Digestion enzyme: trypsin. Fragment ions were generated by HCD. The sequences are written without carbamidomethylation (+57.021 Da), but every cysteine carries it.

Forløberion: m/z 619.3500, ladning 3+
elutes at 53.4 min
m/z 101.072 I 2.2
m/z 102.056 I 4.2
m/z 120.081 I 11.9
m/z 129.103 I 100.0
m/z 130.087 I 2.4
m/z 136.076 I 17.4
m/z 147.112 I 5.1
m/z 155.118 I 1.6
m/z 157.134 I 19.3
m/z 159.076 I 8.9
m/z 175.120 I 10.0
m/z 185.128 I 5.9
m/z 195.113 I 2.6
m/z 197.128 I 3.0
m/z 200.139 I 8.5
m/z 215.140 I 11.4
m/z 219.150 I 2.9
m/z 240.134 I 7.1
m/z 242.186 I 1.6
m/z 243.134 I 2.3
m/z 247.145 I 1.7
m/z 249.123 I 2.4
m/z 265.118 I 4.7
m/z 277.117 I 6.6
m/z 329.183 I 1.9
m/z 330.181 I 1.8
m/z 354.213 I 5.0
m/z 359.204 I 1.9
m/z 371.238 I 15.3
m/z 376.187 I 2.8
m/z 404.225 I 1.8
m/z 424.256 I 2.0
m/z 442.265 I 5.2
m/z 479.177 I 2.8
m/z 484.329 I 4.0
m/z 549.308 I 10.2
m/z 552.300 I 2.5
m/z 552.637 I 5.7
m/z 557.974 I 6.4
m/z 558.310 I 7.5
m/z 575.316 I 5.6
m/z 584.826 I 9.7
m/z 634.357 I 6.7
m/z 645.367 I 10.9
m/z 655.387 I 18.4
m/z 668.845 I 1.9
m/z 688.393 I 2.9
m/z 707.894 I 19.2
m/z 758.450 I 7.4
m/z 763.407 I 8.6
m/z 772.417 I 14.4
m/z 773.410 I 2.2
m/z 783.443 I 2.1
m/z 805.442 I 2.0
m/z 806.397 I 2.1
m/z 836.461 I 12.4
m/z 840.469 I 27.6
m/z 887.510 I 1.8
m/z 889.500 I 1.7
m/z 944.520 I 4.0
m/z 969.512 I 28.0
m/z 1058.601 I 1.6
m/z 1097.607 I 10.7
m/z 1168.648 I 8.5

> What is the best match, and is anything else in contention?
ALKEFVAKEGQGNLPVR (confident)

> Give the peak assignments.
- 101.072: immonium Q
- 102.056: immonium E
- 120.081: immonium F
- 157.134: a2
- 175.120: y1
- 185.128: b2
- 197.128: int PV
- 200.139: int AK
- 219.150: int FV-CO
- 242.186: int LK
- 247.145: int FV
- 249.123: int EF-CO
- 277.117: int EF
- 329.183: int AKE
- 354.213: y3-NH3
- 371.238: y3
- 376.187: int EFV
- 424.256: b4-H2O
- 442.265: b4
- 484.329: y4
- 549.308: y10++
- 557.974: y15+++
- 558.310: y15+++ isotope
- 584.826: y11++
- 634.357: y12++
- 655.387: y6
- 688.393: b6
- 707.894: y13++
- 763.407: y14-H2O++
- 772.417: y14++
- 783.443: y7
- 836.461: y15++
- 840.469: y8
- 969.512: y9
- 1097.607: y10
- 1168.648: y11